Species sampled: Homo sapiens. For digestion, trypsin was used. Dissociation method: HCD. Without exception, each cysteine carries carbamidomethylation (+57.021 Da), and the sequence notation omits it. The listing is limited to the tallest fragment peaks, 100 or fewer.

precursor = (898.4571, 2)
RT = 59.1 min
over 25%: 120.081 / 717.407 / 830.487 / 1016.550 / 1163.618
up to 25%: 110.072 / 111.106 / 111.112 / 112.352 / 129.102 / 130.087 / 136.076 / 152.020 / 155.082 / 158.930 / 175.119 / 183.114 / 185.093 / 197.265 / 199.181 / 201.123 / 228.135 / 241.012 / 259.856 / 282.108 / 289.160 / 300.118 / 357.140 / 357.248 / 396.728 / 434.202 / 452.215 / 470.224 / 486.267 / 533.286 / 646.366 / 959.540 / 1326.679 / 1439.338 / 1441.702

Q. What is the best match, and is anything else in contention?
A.
1) LGPSDYFGEIALLMNR (99%)

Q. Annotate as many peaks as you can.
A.
175.119 → y1
289.160 → y2
533.286 → y4
646.366 → y5
717.407 → y6
830.487 → y7
959.540 → y8
1016.550 → y9
1163.618 → y10
1326.679 → y11
1441.702 → y12
470.224 → b5
452.215 → b5-H2O
155.082 → int. GP
185.093 → int. PS
282.108 → int. PSD-H2O
300.118 → int. PSD
357.140 → int. GPSD
120.081 → immonium F
136.076 → immonium Y

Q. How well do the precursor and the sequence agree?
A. The deviation from the calculated m/z of 898.4560 is +1.2 ppm.

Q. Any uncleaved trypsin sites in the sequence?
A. It has none.